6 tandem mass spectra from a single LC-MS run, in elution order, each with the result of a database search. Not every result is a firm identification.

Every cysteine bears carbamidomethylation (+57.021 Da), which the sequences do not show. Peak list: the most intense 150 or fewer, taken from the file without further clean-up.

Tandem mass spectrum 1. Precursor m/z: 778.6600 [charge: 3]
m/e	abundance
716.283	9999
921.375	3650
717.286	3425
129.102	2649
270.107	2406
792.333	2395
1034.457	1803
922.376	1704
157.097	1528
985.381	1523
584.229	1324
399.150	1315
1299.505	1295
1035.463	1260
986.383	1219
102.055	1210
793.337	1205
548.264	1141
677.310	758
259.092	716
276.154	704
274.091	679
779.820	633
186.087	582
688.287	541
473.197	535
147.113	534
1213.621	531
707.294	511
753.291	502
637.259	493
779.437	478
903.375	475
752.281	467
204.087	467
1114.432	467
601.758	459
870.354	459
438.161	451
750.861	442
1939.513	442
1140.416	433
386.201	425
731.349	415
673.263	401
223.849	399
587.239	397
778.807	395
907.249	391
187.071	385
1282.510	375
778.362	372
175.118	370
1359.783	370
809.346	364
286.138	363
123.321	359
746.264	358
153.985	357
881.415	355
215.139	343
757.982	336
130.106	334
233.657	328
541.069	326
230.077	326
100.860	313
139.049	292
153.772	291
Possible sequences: {"REDEGEPGDEGQLEDEGSQEK at M+1": "90%"}
Fragment matches: 102.055 (immonium E) | 129.102 (y1-H2O) | 130.106 (y1-H2O 13C) | 147.113 (y1) | 186.087 (internal-GQ) | 187.071 (internal-EG) | 270.107 (internal-PGD) | 276.154 (y2) | 386.201 (y3-H2O) | 399.150 (internal-EPGD) | 548.264 (y5) | 584.229 (internal-PGDEGQ) | 587.239 (b5) | 601.758 (y11-NH3²⁺) | 677.310 (y6) | 688.287 (a6) | 716.283 (b6) | 717.286 (b6 13C) | 792.333 (y7) | 793.337 (y7 13C) | 809.346 (y15²⁺) | 870.354 (b8) | 903.375 (y8-H2O) | 921.375 (y8) | 922.376 (y8 13C) | 985.381 (b9) | 986.383 (b9 13C) | 1034.457 (y9) | 1035.463 (y9 13C) | 1114.432 (b10) | 1299.505 (b12)

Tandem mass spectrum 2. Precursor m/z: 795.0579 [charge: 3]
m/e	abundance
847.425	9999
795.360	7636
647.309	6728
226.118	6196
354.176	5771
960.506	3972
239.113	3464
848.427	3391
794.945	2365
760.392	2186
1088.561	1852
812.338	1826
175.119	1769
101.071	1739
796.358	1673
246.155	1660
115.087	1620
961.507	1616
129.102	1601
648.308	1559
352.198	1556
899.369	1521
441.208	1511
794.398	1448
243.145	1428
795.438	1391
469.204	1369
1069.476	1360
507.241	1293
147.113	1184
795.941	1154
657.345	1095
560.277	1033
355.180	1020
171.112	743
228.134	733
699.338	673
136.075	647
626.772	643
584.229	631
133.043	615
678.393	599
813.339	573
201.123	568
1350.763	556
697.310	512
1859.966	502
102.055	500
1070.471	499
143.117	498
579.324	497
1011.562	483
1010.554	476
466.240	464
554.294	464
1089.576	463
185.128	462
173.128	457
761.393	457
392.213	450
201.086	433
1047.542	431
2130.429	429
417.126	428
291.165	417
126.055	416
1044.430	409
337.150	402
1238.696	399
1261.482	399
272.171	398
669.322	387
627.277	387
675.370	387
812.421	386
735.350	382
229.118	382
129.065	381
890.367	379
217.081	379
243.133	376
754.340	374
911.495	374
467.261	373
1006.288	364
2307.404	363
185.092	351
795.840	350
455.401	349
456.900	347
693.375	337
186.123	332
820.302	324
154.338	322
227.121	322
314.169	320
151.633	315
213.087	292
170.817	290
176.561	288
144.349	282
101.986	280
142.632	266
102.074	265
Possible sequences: {"VAPQQDDLDSPQQISISNAEAR at M+1": "90%"}
Fragment matches: 101.071 (immonium Q) | 102.055 (immonium E) | 102.074 (immonium Q 13C) | 143.117 (a2) | 171.112 (b2) | 175.119 (y1) | 246.155 (y2) | 354.176 (internal-PQQ) | 355.180 (internal-PQQ 13C) | 441.208 (internal-SPQQ) | 467.261 (internal-PQQI) | 469.204 (internal-PQQD) | 554.294 (internal-PQQIS) | 560.277 (y5) | 584.229 (internal-PQQDD) | 647.309 (y6) | 648.308 (y6 13C) | 657.345 (y12²⁺) | 697.310 (internal-PQQDDL) | 754.340 (b7) | 760.392 (y7) | 761.393 (y7 13C) | 847.425 (y8) | 848.427 (y8 13C) | 960.506 (y9) | 961.507 (y9 13C) | 1069.476 (b10) | 1070.471 (b10 13C) | 1088.561 (y10)

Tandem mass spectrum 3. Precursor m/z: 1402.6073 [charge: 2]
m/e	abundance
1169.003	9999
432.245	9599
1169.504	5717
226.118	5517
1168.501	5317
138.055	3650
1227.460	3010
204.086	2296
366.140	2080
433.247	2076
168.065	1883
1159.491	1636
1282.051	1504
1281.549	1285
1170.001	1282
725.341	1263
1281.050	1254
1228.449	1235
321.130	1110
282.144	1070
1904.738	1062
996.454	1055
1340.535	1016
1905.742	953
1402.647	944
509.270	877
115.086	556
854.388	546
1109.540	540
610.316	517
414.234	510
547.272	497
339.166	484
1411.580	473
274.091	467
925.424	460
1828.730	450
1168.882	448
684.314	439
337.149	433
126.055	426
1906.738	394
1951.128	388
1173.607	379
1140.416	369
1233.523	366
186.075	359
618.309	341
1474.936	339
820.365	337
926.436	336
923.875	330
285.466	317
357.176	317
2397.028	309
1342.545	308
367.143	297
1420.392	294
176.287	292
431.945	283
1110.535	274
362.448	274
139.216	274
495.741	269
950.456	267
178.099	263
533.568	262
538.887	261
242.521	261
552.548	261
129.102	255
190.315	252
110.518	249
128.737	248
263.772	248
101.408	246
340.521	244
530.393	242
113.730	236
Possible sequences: {"[Carbamyl]-AEPQPPSGGLTDEAALSCCSDADPSTK": "90%"}
Fragment matches: 129.102 (y1-H2O) | 282.144 (internal-PPS) | 339.166 (internal-PPSG) | 414.234 (y4-H2O) | 432.245 (y4) | 433.247 (y4 13C) | 509.270 (internal-PPSGGL) | 547.272 (y5) | 618.309 (y6) | 820.365 (y8) | 1140.416 (y10) | 1159.491 (y23-H2O²⁺) | 1168.501 (y23²⁺) | 1169.003 (y23²⁺ 13C) | 1169.504 (y23²⁺ 13C2) | 1170.001 (y23²⁺ 13C3) | 1227.460 (y11) | 1281.050 (y25²⁺) | 1281.549 (y25²⁺ 13C) | 1282.051 (y25²⁺ 13C2) | 1340.535 (y12) | 1411.580 (y13)

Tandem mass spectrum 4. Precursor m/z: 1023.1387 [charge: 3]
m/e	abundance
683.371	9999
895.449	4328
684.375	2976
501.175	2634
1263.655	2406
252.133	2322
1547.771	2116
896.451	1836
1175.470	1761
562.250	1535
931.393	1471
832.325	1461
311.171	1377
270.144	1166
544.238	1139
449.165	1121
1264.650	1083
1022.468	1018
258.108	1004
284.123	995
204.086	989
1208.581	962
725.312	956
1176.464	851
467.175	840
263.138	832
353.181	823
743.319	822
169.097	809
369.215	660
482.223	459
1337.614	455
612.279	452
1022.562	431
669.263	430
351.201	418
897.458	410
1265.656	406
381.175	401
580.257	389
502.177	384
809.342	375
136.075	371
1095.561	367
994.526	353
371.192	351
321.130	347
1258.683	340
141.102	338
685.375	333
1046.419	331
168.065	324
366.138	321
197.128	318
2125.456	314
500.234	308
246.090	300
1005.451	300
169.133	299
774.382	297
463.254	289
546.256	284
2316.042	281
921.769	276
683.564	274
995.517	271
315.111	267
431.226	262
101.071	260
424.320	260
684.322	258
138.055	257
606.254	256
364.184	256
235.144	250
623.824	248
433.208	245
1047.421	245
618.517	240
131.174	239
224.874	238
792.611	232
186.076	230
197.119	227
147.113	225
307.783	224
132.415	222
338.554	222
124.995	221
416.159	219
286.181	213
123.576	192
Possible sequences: {"CGPGEPAYVDEPVNMSTPATVPDPPENVK": "90%"}
Fragment matches: 136.075 (immonium Y) | 141.102 (internal-PA-CO) | 147.113 (y1) | 169.097 (internal-PA) | 169.133 (internal-PV-CO) | 197.128 (internal-PV) | 235.144 (internal-YV-CO) | 246.090 (internal-NM) | 252.133 (internal-TPA-H2O) | 263.138 (internal-YV) | 270.144 (internal-TPA) | 284.123 (internal-PGE) | 311.171 (internal-PVN) | 315.111 (b3) | 369.215 (internal-PATV) | 371.192 (internal-TPAT) | 381.175 (internal-PGEP) | 431.226 (internal-PAYV) | 501.175 (b5) | 502.177 (b5 13C) | 546.256 (internal-PAYVD) | 623.824 (y12-NH3²⁺) | 669.263 (b7) | 683.371 (y6) | 684.375 (y6 13C) | 685.375 (y6 13C2) | 832.325 (b8) | 895.449 (y8) | 896.451 (y8 13C) | 897.458 (y8 13C2) | 931.393 (b9) | 994.526 (y9) | 1046.419 (b10) | 1047.421 (b10 13C) | 1095.561 (y10) | 1175.470 (b11) | 1176.464 (b11 13C) | 1263.655 (y12) | 1264.650 (y12 13C) | 1265.656 (y12 13C2)

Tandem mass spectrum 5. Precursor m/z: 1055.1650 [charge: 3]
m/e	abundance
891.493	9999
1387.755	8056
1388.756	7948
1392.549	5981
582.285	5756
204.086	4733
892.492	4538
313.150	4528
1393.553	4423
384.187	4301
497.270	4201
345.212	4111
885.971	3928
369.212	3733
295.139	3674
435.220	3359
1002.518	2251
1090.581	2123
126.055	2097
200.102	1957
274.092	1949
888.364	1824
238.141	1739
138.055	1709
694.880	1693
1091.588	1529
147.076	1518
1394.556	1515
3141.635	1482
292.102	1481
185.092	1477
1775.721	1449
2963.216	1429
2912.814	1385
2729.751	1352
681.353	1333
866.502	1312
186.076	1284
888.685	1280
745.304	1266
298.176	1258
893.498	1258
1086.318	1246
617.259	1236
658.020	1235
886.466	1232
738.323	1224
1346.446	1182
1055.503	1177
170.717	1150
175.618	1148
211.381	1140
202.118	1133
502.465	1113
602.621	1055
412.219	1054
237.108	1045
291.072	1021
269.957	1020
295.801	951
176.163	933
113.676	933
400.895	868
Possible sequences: {"TPSTMENDSSNLDPSQAPSLAQPLVFSNSK at M+1": "60%"}
Fragment matches: 295.139 (internal-PSQ-H2O) | 298.176 (internal-PSL) | 313.150 (internal-PSQ) | 369.212 (internal-APSL) | 384.187 (internal-PSQA) | 435.220 (y4) | 497.270 (internal-PSLAQ) | 582.285 (y5) | 681.353 (y6) | 885.971 (y17²⁺) | 886.466 (y17²⁺ 13C) | 891.493 (y8) | 892.492 (y8 13C) | 893.498 (y8 13C2) | 1002.518 (y9-NH3) | 1090.581 (y10) | 1091.588 (y10 13C) | 1387.755 (y13) | 1388.756 (y13 13C) | 1392.549 (b13) | 1393.553 (b13 13C) | 1394.556 (b13 13C2) | 1775.721 (b17)

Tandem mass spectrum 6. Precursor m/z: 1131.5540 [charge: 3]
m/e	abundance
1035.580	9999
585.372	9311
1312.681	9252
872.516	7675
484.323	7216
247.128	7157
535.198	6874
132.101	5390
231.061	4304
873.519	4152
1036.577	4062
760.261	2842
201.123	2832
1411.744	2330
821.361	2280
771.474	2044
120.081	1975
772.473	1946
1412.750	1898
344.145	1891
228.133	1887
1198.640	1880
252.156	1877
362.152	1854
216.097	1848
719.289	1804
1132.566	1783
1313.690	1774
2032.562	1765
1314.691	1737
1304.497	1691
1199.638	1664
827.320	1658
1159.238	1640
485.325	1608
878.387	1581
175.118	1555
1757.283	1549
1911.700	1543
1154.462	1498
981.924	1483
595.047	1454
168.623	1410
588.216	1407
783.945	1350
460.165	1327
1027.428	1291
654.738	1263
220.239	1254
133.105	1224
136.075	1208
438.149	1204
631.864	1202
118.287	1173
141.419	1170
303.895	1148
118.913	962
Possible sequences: {"GKNQAFIEMNTEEAANTMVNYYTSVTPVLR at M+1": "85%"}
Fragment matches: 120.081 (immonium F) | 136.075 (immonium Y) | 175.118 (y1) | 201.123 (internal-VT) | 216.097 (internal-NT) | 484.323 (y4) | 485.325 (y4 13C) | 585.372 (y5) | 771.474 (y7) | 772.473 (y7 13C) | 872.516 (y8) | 873.519 (y8 13C) | 981.924 (b18-H2O²⁺) | 1035.580 (y9) | 1036.577 (y9 13C) | 1198.640 (y10) | 1199.638 (y10 13C) | 1312.681 (y11) | 1313.690 (y11 13C) | 1314.691 (y11 13C2) | 1411.744 (y12) | 1412.750 (y12 13C)

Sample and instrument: Sample organism: Homo sapiens. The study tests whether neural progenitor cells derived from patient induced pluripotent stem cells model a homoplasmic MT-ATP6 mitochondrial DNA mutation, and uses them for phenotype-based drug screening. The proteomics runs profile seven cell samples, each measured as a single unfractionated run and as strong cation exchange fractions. Experimental condition: method: strong cation exchange fractionation; extract: strong cation exchange peptide fraction; fraction: SCX fraction 2. Proteolysis: trypsin. Note that fragmentation was by HCD.